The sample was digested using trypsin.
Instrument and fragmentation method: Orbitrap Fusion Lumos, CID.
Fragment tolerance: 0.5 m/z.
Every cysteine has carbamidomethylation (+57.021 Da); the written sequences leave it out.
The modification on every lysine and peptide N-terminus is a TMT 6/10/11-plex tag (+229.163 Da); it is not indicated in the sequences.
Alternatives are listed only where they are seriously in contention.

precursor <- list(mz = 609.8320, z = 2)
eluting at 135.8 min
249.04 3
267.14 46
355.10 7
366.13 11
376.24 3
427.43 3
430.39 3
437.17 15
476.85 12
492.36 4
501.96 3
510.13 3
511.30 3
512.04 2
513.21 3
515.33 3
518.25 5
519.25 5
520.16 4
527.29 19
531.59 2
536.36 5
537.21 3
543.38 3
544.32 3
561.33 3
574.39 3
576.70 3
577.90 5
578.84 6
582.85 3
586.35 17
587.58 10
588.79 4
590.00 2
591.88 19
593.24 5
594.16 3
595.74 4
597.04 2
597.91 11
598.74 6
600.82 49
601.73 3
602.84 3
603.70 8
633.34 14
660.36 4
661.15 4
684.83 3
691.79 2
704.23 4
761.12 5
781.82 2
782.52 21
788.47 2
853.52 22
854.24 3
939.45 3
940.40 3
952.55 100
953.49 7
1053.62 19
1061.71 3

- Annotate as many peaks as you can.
  267.14 is y_2; 366.13 is y_3; 437.17 is y_4; 536.36 is y_5; 633.34 is y_6; 515.33 is b_3; 586.35 is b_4; 782.52 is b_6; 853.52 is b_7; 952.55 is b_8; 1053.62 is b_9; 518.25 is y_5-H2O; 430.39 is a_2; 600.82 is parent-H2O++; 953.49 is b_8 isotope

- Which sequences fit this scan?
  EVGAPVAVTM[Oxidation]
How sure: 0.99

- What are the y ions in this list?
  y2, y3, y4, y5 and y6.

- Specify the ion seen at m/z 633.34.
  The m/z 633.34 peak is y_6, meaning the last 6 residues (PVAVTM), charge 1+.